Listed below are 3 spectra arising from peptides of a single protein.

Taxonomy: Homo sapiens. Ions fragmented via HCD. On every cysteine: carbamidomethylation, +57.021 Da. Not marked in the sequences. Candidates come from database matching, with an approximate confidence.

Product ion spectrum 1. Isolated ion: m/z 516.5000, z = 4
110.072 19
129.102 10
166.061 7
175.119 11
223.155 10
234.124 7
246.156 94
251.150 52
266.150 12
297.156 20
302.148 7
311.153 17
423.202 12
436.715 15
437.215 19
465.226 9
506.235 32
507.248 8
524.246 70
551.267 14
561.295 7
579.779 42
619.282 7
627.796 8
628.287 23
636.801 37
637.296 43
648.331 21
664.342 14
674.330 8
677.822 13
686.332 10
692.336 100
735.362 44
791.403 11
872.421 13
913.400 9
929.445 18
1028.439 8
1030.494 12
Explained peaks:
175.12 → y1
246.16 → y2
561.30 → y5
648.33 → y6
735.36 → y7
872.42 → y8
436.72 → y8++
929.45 → y9
465.23 → y9++
1030.49 → y10
551.27 → y11++
579.78 → y12++
636.80 → y13++
686.33 → y14++
251.15 → b2
437.22 → b4
524.25 → b5
311.15 → b6++
692.34 → b7
791.40 → b8
627.80 → y13-H2O++
628.29 → y13-NH3++
677.82 → y14-NH3++
506.24 → b5-H2O
302.15 → b6-H2O++
674.33 → b7-H2O
223.16 → a2
664.34 → a7
110.07 → immonium H
Interpretation: HLADSPAVNGATGHSSSLDAR (0.90)

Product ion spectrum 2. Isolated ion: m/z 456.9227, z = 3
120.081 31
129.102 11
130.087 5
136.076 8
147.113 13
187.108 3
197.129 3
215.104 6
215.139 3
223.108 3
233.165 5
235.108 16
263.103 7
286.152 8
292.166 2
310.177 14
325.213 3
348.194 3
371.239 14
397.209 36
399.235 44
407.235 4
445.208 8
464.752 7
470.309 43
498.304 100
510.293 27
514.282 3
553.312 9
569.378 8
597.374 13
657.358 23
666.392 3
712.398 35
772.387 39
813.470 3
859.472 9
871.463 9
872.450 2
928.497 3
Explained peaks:
147.11 → y1
310.18 → y2
397.21 → y3
510.29 → y4
657.36 → y5
772.39 → y6
871.46 → y7
286.15 → b2
399.24 → b3
498.30 → b4
597.37 → b5
712.40 → b6
859.47 → b7
129.10 → y1-H2O
130.09 → y1-NH3
292.17 → y2-H2O
348.19 → b6-NH3++
371.24 → a3
470.31 → a4
569.38 → a5
187.11 → int. VD-CO
215.10 → int. VD
235.11 → int. DF-CO
263.10 → int. DF
120.08 → immonium F
136.08 → immonium Y
Interpretation: RELVVDFLSYK (0.99)

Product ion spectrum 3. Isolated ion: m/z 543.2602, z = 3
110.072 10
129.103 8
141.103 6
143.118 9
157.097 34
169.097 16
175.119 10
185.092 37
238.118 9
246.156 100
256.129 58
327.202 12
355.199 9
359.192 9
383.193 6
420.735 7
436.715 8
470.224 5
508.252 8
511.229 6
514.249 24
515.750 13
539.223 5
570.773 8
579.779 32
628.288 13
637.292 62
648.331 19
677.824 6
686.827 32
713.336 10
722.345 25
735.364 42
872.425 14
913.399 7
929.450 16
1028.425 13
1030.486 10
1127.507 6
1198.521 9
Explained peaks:
175.12 → y1
246.16 → y2
648.33 → y6
735.36 → y7
872.43 → y8
436.72 → y8++
929.45 → y9
1030.49 → y10
515.75 → y10++
579.78 → y12++
637.29 → y13++
686.83 → y14++
722.35 → y15++
514.25 → y16+++
185.09 → b2
256.13 → b3
355.20 → b4
470.22 → b5
570.77 → y12-H2O++
628.29 → y13-H2O++
677.82 → y14-H2O++
713.34 → y15-H2O++
238.12 → b3-H2O
157.10 → a2
327.20 → a4
141.10 → int. PA-CO
169.10 → int. PA
383.19 → int. PAVN[Deamidated]
110.07 → immonium H
Interpretation: SPAVN[Deamidated]GATGHSSSLDAR (0.99)

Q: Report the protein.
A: Bcl-2-like protein 1 (BCL2L1, Q07817).

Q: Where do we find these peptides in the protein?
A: RELVVDFLSYK (6-16), HLADSPAVNGATGHSSSLDAR (58-78), SPAVNGATGHSSSLDAR (62-78).

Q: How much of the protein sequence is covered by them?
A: The protein has 233 residues and they cover 32 of them (14%).